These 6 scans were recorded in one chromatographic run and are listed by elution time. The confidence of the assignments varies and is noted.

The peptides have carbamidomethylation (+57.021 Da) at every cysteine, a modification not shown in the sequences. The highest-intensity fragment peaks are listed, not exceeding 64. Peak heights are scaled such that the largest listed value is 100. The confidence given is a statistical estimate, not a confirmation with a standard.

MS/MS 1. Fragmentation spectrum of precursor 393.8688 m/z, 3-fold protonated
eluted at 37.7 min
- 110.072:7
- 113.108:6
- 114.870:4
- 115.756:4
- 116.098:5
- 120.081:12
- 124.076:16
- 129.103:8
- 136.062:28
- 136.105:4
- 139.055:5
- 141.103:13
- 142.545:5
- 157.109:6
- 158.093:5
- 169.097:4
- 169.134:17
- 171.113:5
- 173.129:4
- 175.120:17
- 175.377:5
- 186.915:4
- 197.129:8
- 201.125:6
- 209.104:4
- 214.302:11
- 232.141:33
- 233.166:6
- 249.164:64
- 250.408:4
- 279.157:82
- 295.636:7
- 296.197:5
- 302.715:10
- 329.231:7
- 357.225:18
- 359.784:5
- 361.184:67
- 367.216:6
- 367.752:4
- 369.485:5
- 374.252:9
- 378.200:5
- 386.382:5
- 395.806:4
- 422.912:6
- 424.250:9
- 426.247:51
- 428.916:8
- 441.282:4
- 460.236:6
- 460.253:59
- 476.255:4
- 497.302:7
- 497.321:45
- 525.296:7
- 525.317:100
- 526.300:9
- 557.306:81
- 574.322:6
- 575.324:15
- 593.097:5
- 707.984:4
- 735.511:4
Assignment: RTVS[+79.9663]VPVEGR
Match confidence: 98%
Modified residues: phosphorylation on S4
Chemical formula: C46H83N16O18P
Monoisotopic mass: 1178.5809 Da
Intensity explained: 57%
Protein match: Ras/Rap GTPase-activating protein SynGAP (SYNGAP1, Q96PV0)
Interpreted peaks:
m/z 157.109: y1-H2O
m/z 158.093: y1-NH3
m/z 169.134: internal VP-CO
m/z 173.129: internal TV-CO
m/z 175.120: y1
m/z 197.129: internal VP
m/z 201.125: internal TV
m/z 232.141: y2
m/z 279.157: y5²⁺
m/z 296.197: internal VPV
m/z 329.231: a3
m/z 357.225: b3
m/z 361.184: y3
m/z 426.247: b4-H3PO4
m/z 460.253: y4
m/z 525.317: b5-H3PO4
m/z 557.306: y5

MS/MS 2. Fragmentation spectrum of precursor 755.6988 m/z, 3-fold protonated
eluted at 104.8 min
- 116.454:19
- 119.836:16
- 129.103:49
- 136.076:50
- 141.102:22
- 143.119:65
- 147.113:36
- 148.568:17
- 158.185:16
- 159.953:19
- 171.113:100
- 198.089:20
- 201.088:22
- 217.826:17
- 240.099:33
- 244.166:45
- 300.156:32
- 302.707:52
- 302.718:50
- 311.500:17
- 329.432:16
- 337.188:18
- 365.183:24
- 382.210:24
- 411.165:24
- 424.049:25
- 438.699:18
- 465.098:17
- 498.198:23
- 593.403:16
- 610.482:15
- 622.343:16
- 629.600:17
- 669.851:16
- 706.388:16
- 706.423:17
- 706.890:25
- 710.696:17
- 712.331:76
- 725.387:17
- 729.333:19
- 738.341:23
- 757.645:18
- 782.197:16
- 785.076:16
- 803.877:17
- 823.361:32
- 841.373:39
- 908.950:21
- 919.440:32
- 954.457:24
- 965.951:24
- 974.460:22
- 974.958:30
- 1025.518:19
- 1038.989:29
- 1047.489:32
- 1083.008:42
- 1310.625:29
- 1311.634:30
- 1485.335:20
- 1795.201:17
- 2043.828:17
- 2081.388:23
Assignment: VAEQTFIKDDYLETISS[+79.9663]PK isolated at M+1
Match confidence: 90%
Competing matches: VAEQTFIKDDYLETIS[+79.9663]SPK isolated at M+1 - 5%
Localization is not certain.
Modified residues: phosphorylation on S17
Chemical formula: C98H155N22O37P
Monoisotopic mass: 2263.0661 Da
Intensity explained: 49%
Protein match: SH3-containing GRB2-like protein 3-interacting protein 1 (SGIP1, Q9BQI5)
Interpreted peaks for the leading candidate:
m/z 129.103: y1-H2O
m/z 136.076: Y immonium
m/z 143.119: a2
m/z 147.113: y1
m/z 171.113: b2
m/z 201.088: internal AE
m/z 244.166: y2
m/z 300.156: b3
m/z 411.165: y3
m/z 498.198: y4
m/z 712.331: y6
m/z 729.333: y12-H2O²⁺
m/z 738.341: y12²⁺
m/z 823.361: y7-H2O
m/z 841.373: y7
m/z 954.457: y8
m/z 974.460: y16-NH3²⁺
m/z 974.958: y16-NH3²⁺ iso1
m/z 1047.489: y17²⁺
m/z 1083.008: y18²⁺
m/z 1310.625: b11
m/z 1311.634: b11 iso1

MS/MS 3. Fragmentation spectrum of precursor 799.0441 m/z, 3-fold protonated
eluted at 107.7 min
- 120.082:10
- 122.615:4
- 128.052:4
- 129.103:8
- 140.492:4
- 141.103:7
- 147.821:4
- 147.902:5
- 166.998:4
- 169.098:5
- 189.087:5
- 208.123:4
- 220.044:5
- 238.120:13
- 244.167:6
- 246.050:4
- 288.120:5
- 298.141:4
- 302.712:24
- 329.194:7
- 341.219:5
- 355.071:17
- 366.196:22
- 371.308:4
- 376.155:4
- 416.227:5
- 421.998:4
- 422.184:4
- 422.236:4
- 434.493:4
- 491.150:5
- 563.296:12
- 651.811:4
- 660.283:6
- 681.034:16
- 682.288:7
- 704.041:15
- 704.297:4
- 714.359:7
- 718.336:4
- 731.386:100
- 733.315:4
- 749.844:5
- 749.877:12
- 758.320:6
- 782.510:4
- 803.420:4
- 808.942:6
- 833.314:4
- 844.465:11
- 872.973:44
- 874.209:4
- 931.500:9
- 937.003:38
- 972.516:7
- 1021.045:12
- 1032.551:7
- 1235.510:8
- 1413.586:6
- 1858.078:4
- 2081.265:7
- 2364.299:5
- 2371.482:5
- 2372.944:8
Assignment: T[+79.9663]AN[+0.9840]SSPIHFAGAQTSLPAFSPGR
Match confidence: 85%
Modified residues: phosphorylation on T1 and deamidation on N3
Chemical formula: C102H156N29O36P
Monoisotopic mass: 2394.1005 Da
Intensity explained: 34%
Protein match: Voltage-dependent N-type calcium channel subunit alpha-1B (CACNA1B, Q00975)
Interpreted peaks:
m/z 120.082: F immonium
m/z 329.194: y3
m/z 366.196: y7²⁺
m/z 416.227: y4
m/z 563.296: y5
m/z 682.288: b13²⁺
m/z 714.359: y7-NH3
m/z 731.386: y7
m/z 844.465: y8
m/z 931.500: y9
m/z 1032.551: y10
m/z 1235.510: b12

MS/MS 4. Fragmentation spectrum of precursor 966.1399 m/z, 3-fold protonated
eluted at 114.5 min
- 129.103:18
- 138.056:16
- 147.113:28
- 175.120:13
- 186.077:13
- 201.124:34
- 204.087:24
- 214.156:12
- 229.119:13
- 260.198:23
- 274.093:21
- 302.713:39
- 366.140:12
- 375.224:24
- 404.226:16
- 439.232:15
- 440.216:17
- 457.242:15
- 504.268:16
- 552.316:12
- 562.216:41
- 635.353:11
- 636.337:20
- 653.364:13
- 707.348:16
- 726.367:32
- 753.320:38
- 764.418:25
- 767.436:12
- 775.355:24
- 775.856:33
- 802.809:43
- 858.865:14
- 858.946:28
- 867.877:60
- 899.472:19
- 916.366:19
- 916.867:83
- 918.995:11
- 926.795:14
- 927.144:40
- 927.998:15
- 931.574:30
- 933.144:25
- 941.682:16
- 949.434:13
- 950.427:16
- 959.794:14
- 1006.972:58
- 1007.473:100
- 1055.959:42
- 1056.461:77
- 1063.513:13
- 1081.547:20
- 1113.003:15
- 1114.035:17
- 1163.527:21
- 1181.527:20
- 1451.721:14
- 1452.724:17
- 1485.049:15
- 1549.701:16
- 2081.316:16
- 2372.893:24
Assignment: QLNTITLPDFSDPETGS[+79.9663]VHATSVAASR isolated at M+2
Match confidence: 60%
Competing matches: QLNTITLPDFSDPET[+79.9663]GSVHATSVAASR isolated at M+2 - 25%
Localization is not certain.
Protein match: Tetratricopeptide repeat protein 7B (TTC7B, Q86TV6)
Interpreted peaks for the leading candidate:
m/z 175.120: y1
m/z 214.156: a2
m/z 404.226: y4
m/z 439.232: b4-H2O
m/z 440.216: b4-NH3
m/z 457.242: b4
m/z 552.316: b5-H2O
m/z 562.216: internal PDFSD
m/z 653.364: b6-H2O
m/z 726.367: y15-H3PO4²⁺
m/z 767.436: b7-NH3
m/z 775.355: y15²⁺
m/z 775.856: y15²⁺ iso1
m/z 867.877: y17-NH3²⁺
m/z 899.472: y9
m/z 1006.972: y20-H3PO4²⁺
m/z 1007.473: y20-H3PO4²⁺ iso1
m/z 1055.959: y20²⁺
m/z 1056.461: y20²⁺ iso1
m/z 1063.513: y21-H3PO4²⁺
m/z 1114.035: y22-H3PO4²⁺
m/z 1451.721: y15-H3PO4
m/z 1452.724: y15-H3PO4 iso1
m/z 1549.701: y15

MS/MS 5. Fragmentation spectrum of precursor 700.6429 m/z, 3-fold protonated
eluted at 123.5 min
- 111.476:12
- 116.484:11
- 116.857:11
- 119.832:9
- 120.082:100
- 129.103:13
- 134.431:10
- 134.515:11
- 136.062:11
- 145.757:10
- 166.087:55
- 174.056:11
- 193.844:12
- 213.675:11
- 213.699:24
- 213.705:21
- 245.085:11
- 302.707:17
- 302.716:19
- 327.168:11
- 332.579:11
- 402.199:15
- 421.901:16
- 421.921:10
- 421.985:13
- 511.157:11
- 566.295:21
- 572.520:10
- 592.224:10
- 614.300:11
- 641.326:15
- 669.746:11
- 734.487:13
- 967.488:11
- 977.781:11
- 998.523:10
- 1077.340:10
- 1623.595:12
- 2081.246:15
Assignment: SSGVAPAASPAAPS[+79.9663]PGSSGGGGFF
Match confidence: 40%
Competing matches: SSGVAPAASPAAPSPGSS[+79.9663]GGGGFF - 10%; SSGVAPAASPAAPSPGS[+79.9663]SGGGGFF - 10%
Localization is not certain.
Interpreted peaks for the leading candidate:
m/z 120.082: F immonium
m/z 166.087: y1
m/z 327.168: internal PAAS
m/z 402.199: b5
m/z 641.326: b8
m/z 967.488: b12

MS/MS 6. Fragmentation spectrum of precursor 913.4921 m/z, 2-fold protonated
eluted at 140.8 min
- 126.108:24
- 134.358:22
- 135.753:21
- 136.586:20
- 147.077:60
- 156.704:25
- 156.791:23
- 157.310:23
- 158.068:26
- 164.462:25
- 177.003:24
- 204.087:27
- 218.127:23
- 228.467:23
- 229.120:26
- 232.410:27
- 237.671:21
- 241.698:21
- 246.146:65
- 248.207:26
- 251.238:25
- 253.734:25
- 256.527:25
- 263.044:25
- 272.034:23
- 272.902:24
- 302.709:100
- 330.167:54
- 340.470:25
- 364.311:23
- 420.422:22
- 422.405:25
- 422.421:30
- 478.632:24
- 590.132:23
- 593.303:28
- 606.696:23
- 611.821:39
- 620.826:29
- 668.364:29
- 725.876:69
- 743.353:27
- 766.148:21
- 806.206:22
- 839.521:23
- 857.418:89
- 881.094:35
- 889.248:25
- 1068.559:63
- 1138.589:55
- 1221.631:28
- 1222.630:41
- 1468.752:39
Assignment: IPVPSS[+79.9663]PVPIATIDLVQ
Match confidence: 65%
Competing matches: IPVPS[+79.9663]SPVPIATIDLVQ - 15%
Localization is not certain.
Interpreted peaks for the leading candidate:
m/z 147.077: y1
m/z 229.120: y2-NH3
m/z 246.146: y2
m/z 857.418: b8
m/z 1138.589: b11
m/z 1221.631: b12-H2O
m/z 1222.630: b12-H2O iso1

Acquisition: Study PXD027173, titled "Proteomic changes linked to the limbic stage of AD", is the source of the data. The biological source of the sample is Homo sapiens. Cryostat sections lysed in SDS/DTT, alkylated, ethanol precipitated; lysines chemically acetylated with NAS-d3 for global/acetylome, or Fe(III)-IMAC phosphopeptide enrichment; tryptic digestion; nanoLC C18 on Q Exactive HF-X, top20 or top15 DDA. The sample: material: brain tissue, perirhinal cortex; clinical group: Alzheimer's disease (Braak stage III-IV); extract: Fe(III)-IMAC phosphopeptide enrichment. Digestion of the proteins employed trypsin. Fragmented by HCD.